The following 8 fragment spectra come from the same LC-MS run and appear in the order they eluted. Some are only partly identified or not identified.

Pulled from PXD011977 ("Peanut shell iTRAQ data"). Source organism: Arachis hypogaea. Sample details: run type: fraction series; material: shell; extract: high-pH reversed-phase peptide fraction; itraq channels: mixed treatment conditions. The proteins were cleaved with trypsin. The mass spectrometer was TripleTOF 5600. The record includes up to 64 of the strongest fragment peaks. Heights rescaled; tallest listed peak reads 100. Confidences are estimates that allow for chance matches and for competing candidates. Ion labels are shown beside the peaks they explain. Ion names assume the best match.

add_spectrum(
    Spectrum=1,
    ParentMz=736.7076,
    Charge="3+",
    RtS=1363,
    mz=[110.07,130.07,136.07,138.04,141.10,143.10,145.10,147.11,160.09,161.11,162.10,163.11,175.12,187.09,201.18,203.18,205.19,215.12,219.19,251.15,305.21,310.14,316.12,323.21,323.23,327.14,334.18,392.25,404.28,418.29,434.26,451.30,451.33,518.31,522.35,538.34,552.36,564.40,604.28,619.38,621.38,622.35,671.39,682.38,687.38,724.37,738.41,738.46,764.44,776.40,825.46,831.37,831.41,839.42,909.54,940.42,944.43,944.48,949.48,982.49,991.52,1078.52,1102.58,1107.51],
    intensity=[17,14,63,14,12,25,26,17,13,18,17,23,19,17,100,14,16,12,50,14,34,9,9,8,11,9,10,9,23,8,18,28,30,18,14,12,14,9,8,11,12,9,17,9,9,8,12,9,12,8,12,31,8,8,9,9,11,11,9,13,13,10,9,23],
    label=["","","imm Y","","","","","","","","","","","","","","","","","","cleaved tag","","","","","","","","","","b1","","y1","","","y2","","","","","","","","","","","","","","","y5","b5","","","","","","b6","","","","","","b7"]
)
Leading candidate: [iTRAQ8plex]-EGQN[Ammonia-loss]DIYYITGESK[iTRAQ8plex], 0.35; or [iTRAQ8plex]-EGQ[Ammonia-loss]NDIYYITGESK[iTRAQ8plex], 0.30
Positional isomers that this scan does not fully resolve.

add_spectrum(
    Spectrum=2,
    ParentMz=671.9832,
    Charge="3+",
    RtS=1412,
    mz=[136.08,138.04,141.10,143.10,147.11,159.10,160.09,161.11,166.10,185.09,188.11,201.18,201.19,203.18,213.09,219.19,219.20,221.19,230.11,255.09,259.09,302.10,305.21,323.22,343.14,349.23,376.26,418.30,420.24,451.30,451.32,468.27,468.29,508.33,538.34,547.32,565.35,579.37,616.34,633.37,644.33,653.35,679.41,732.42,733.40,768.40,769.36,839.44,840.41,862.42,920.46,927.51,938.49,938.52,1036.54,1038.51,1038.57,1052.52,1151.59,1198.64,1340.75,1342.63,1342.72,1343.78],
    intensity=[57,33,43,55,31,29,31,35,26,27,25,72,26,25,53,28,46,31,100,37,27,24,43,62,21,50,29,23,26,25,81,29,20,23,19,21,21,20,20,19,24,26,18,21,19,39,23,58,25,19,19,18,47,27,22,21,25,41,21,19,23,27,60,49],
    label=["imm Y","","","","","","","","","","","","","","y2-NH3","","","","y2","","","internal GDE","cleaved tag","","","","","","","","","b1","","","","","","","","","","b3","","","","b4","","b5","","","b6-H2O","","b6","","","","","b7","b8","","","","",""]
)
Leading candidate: [iTRAQ8plex]-YGQDAVNVGDEGGFAPN, 0.99
Modifications: an iTRAQ 8-plex tag on the N-terminus; Chemical formula: C80[13C]7H128N23[15N]O31; Share of listed intensity explained: 26%

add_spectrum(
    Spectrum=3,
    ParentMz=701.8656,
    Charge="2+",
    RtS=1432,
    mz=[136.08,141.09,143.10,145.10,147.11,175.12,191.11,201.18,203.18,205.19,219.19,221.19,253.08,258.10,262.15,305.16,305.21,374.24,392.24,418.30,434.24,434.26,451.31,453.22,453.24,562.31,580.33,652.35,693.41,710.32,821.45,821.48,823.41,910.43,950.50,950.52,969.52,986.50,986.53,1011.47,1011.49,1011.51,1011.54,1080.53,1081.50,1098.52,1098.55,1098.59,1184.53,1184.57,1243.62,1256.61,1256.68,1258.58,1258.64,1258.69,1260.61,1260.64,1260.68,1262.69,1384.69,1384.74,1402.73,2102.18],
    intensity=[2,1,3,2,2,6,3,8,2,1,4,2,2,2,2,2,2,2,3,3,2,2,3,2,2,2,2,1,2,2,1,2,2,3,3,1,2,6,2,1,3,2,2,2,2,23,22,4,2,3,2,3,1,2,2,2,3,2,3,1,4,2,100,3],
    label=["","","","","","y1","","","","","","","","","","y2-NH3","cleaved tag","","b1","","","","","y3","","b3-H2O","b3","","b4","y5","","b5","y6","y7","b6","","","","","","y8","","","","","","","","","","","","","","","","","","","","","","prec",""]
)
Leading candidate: [iTRAQ8plex]-STSIQEMFR, 0.90
Modifications: an iTRAQ 8-plex tag on the N-terminus; Chemical formula: C53[13C]7H99N16[15N]O19S; Share of listed intensity explained: 47%

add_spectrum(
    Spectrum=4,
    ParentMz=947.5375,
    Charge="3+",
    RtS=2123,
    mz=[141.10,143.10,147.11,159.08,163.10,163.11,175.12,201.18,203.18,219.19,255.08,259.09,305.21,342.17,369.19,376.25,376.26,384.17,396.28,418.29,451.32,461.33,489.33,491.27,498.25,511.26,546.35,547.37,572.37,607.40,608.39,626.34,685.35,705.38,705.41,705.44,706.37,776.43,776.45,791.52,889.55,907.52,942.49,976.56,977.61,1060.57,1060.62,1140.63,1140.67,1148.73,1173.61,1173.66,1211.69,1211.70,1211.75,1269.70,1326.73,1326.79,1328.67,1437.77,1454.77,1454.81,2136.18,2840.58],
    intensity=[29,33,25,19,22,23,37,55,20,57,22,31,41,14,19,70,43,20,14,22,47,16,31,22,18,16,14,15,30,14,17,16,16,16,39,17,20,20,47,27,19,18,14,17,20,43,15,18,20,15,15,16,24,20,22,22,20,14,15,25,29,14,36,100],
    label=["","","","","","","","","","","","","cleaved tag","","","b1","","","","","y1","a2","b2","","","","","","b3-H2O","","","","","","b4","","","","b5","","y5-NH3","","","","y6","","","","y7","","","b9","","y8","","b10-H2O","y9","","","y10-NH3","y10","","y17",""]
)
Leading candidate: [iTRAQ8plex]-ALTN[Deamidated]AIGNLNVQDAYADALRK[iTRAQ8plex], 0.90
Modifications: an iTRAQ 8-plex tag on the N-terminus, deamidation on N4 and an iTRAQ 8-plex tag on K21; Chemical formula: C110[13C]14H206N34[15N]2O39; Share of listed intensity explained: 33%

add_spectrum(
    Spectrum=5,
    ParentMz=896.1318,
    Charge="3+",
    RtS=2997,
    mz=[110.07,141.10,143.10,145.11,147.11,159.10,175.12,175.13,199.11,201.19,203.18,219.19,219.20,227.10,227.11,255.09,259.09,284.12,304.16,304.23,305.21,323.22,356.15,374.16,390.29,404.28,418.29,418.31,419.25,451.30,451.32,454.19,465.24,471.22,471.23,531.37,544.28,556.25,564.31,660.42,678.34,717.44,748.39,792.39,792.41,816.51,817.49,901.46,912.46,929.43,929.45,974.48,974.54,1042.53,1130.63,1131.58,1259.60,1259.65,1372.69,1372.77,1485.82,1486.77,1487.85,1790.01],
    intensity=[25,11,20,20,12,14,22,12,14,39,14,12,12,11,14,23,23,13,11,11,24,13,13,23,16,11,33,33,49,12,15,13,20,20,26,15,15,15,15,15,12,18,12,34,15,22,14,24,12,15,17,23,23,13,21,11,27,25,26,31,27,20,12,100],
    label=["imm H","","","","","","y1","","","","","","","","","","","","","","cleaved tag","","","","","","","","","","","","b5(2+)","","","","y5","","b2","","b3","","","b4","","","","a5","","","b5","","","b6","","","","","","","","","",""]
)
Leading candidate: [iTRAQ8plex]-QMNNHLLPEEIEEFLGNPTR at M+1, 0.60

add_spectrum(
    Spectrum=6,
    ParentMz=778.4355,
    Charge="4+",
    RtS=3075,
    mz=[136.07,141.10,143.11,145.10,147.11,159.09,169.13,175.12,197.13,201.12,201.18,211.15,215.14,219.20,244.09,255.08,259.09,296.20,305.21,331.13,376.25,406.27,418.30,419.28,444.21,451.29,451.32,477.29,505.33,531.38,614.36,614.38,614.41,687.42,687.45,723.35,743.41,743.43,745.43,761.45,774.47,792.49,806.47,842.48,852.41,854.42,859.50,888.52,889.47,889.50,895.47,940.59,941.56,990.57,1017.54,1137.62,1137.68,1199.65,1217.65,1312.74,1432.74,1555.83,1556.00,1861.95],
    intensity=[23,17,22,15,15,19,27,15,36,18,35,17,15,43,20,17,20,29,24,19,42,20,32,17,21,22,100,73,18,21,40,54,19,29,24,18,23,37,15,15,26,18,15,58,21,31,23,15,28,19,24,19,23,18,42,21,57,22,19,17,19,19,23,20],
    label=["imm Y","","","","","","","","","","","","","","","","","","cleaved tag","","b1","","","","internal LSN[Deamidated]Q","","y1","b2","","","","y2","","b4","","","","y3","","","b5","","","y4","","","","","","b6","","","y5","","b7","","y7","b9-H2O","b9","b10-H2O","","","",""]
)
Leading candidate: [iTRAQ8plex]-ATPLSN[Deamidated]QVTISLSNELPVVVEYK[iTRAQ8plex], 0.85; or [iTRAQ8plex]-ATPLSNQ[Deamidated]VTISLSNELPVVVEYK[iTRAQ8plex], 0.15
Positional isomers that this scan does not fully resolve.
Modifications: an iTRAQ 8-plex tag on the N-terminus, deamidation on N6 and an iTRAQ 8-plex tag on K23; Chemical formula: C126[13C]14H232N32[15N]2O44; Share of listed intensity explained: 41%

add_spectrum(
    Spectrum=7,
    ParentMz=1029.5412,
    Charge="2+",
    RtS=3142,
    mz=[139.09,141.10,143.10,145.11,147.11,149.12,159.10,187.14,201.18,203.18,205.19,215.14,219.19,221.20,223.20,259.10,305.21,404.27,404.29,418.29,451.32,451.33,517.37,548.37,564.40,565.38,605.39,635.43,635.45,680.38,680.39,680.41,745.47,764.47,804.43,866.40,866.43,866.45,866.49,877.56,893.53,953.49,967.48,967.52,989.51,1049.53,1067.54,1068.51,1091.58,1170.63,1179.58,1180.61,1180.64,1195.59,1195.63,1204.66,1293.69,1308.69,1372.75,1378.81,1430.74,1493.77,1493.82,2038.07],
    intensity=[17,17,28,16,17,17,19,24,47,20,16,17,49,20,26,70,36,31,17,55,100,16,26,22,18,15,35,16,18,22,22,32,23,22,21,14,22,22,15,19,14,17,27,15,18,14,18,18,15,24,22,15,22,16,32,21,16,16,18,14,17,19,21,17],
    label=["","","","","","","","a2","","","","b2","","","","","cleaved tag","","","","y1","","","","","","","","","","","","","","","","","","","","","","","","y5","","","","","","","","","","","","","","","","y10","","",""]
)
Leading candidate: TIIWNGPMGVFEFDK[iTRAQ8plex], 0.40

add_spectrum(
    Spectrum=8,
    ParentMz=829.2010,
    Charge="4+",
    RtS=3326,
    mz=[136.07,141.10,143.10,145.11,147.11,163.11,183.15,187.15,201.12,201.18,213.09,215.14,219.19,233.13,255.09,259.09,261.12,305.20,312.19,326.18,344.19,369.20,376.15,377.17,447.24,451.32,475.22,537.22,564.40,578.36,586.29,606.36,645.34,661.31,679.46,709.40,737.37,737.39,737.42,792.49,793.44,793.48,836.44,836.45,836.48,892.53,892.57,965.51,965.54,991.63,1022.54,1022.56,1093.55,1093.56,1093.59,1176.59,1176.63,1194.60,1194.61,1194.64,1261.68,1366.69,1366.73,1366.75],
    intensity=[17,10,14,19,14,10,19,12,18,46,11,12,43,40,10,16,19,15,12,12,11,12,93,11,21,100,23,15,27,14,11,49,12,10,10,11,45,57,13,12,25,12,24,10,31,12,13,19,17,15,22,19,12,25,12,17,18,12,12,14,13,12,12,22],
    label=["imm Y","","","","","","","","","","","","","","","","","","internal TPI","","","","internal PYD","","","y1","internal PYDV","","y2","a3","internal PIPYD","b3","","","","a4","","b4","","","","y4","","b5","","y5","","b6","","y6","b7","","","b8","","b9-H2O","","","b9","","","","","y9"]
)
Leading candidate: [iTRAQ8plex]-PGFMVEGATLETVTPIPYDVVNDLK[iTRAQ8plex], 0.99
Modifications: an iTRAQ 8-plex tag on the N-terminus and an iTRAQ 8-plex tag on K25; Chemical formula: C137[13C]14H241N33[15N]2O45S; Share of listed intensity explained: 44%